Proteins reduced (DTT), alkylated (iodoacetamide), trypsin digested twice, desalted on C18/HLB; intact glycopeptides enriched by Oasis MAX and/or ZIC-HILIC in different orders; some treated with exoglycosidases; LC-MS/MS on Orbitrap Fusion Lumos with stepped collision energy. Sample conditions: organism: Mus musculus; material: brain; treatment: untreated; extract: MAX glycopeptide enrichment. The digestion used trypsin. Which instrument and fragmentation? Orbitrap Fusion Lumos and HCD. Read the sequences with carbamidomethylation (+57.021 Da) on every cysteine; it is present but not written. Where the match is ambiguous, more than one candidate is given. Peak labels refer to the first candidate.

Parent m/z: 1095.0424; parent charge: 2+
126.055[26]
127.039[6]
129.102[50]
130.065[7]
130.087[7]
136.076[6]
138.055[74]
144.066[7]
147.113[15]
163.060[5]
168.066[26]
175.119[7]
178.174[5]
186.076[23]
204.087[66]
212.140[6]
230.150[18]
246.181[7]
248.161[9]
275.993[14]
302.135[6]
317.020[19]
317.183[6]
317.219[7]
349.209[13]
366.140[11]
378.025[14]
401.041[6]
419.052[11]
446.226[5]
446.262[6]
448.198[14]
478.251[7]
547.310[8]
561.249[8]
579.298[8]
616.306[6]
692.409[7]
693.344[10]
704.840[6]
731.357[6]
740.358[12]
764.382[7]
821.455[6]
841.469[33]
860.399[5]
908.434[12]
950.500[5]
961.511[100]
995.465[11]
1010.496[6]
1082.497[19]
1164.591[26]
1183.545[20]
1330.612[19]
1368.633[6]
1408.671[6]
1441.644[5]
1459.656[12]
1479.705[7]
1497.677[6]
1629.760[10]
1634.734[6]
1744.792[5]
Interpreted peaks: 147.113 y1+ +K, 246.181 y2+ +V, 317.219 y3+ +A, 446.262 y4+ +E, 547.310 y5+ +T, 1368.633 y12+, 1497.677 y13+ +E, 1634.734 y14+ +H, 692.409 b6+, 821.455 b7+ +E, 950.500 b8+ +E, 1408.671 b12+, 704.840 b12++, 1479.705 b13+ +A, 740.358 b13++, 129.102 y1-H2O+, 130.087 y1-NH3+, 693.344 y6-NH3+, 764.382 y7-NH3+, 731.357 b13-H2O++, 136.076 immonium Y
Possible identities:
#1 KLLEAHEEQNSEAYTEAVK	99%
Modifications: none
Formula: C94H149N25O35
Calculated monoisotopic mass: 2188.0648 Da
Observed mass: 2188.070 Da